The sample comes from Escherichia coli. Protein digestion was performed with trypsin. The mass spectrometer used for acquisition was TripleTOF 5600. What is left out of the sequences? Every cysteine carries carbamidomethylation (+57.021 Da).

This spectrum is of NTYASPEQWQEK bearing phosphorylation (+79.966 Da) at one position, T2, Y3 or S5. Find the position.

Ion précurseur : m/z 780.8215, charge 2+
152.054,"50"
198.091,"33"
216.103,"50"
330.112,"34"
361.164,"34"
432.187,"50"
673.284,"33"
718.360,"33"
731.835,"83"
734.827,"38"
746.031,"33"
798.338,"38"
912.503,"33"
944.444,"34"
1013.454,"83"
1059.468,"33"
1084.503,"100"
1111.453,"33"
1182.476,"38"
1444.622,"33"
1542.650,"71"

Site: S5. Peptide: NTYAS(ph)PEQWQEK. The assignment to S5 agrees with y(8) at 1111.453 and y(9) at 1182.476, while the assignment to Y3 does not. Fits S5, not T2: b(2) at 216.103, y(10)++ at 673.284 and y(9) at 1182.476.

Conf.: 99%
Ion assignments: 1084.503 (y(9)-H3PO4); 731.835 (p-H3PO4++); 1013.454 (y(8)-H3PO4); 216.103 (b(2)); 432.187 (b(4)-H2O); 1182.476 (y(9)); 944.444 (y(7)); 198.091 (b(2)-H2O); 673.284 (y(10)++); 718.360 (y(5)); 1059.468 (b(9)-H3PO4); 1111.453 (y(8))